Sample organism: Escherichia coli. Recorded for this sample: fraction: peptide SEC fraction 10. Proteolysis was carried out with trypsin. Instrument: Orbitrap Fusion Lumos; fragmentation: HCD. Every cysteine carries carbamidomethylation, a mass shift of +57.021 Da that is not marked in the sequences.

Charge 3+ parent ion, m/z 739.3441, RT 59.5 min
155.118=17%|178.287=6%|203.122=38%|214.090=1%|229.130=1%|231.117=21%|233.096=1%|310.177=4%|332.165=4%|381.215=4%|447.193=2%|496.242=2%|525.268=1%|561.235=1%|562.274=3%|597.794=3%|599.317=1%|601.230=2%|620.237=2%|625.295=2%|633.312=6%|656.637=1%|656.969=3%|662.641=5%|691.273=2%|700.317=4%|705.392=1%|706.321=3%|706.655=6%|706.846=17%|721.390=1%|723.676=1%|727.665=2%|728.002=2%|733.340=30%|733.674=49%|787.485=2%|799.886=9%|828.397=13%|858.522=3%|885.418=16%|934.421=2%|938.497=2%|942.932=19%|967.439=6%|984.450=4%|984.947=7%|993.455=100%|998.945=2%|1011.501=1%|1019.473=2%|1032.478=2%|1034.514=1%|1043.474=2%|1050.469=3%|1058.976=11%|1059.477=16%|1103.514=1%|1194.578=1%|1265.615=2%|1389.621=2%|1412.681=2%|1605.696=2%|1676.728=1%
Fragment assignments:
203.122 a2
231.117 b2
233.096 internal MT
310.177 y2
332.165 b3
381.215 y3
447.193 b4
496.242 y4
561.235 b5
562.274 y10(2+)
597.794 y11(2+)
601.230 b6-NH3
633.312 y12(2+)
662.641 y18(3+)
706.321 y19(3+)
706.655 y19(3+)+i
706.846 y13(2+)
733.340 parent-H2O(3+)
733.674 parent-NH3(3+)
799.886 y14(2+)
828.397 y15(2+)
885.418 y16(2+)
934.421 y17-NH3(2+)
942.932 y17(2+)
967.439 y9
984.450 y18-H2O(2+)
984.947 y18-NH3(2+)
993.455 y18(2+)
1050.469 y19-NH3(2+)
1058.976 y19(2+)
1059.477 y19(2+)+i
1194.578 y11
1265.615 y12
1412.681 y13
Peptide matches:
1. VMTDNGWFAARPSGTEDAYK, 0.99
Precursor error: +4.5 ppm
Matched intensity: 85%
Cleavages seen: 14 of 19
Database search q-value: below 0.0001
Precursor neutral mass: 2215.010 Da